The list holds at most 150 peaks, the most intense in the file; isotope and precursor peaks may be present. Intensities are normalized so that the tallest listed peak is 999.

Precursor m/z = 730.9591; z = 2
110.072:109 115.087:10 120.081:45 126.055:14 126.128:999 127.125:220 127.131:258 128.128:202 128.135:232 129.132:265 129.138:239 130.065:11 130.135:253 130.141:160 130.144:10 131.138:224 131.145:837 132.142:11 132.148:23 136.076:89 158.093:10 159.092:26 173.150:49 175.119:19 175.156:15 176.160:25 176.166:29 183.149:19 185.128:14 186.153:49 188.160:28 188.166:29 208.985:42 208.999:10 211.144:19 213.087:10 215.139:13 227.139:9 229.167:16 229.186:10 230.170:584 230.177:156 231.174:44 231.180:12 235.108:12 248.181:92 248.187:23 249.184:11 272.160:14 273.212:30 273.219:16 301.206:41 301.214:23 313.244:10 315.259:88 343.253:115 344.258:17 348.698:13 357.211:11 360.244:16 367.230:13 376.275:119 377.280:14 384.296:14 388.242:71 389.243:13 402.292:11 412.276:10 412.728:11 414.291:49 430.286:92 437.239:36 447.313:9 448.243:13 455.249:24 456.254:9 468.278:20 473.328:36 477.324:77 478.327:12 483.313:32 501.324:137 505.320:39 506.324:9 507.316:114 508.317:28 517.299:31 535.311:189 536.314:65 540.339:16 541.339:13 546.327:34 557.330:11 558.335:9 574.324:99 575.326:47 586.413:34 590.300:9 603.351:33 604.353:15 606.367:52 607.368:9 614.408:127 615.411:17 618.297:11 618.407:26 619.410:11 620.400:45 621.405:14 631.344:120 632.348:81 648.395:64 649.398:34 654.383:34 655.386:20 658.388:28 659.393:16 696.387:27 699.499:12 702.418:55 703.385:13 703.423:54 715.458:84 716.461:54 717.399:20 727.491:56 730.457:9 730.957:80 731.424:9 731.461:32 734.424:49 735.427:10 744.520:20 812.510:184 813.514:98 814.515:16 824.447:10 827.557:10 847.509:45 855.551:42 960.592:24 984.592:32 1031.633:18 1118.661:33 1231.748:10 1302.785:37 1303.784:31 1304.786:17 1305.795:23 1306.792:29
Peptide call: (+229.16)-LSALLQETK(+229.16) - confident, 99%
Mods: a TMT 6/10/11-plex tag on the N-terminus and a TMT 6/10/11-plex tag on K9
Monoisotopic mass: 1459.9016 Da
Mass error: +1.4 ppm
Bonds covered: 8 of 8
Protein: General vesicular transport factor p115 (USO1, O60763)
Neutral mass: 1459.904 Da
Stretches of unproven order: none
Ions assigned: 126.128 (reporter), 131.145 (reporter), 230.170 (whole tag), 129.132 (reporter), 127.131 (reporter), 130.135 (reporter), 129.138 (reporter), 128.135 (reporter), 131.138 (reporter), 127.125 (reporter), 128.128 (reporter), 130.141 (reporter), 501.324 (b3), 614.408 (b4), 376.275 (y1), 343.253 (b1), 507.316 (y7-H2O(2+)), 430.286 (b2), 315.259 (a1), 730.957 (precursor(2+)), 477.324 (y2), 727.491 (b5), 606.367 (y3), 734.424 (y4), 847.509 (y5), 231.174 (whole tag 13C), 855.551 (b6), 473.328 (a3), 586.413 (a4), 1118.661 (y8), 984.592 (b7), 731.461 (precursor(2+) 13C), 483.313 (b3-H2O), 960.592 (y6), 132.148 (reporter 13C), 717.399 (y4-NH3), 1031.633 (y7), 615.411 (b4 13C), 344.258 (b1 13C), 377.280 (y1 13C), 272.160 (internal-SAL), 478.327 (y2 13C), 699.499 (a5), 402.292 (a2), 132.142 (reporter 13C), 735.427 (y4 13C), 412.276 (b2-H2O), 130.144 (reporter), 827.557 (a6), 607.368 (y3 13C)

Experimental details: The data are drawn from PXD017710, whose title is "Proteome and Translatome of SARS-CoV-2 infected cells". The sample comes from Homo sapiens. Recorded for this sample: run type: fraction series; material: cells; fraction: 6. The protease here was trypsin. The peptide ions were fragmented by HCD; the mass spectrometer was Q Exactive HF.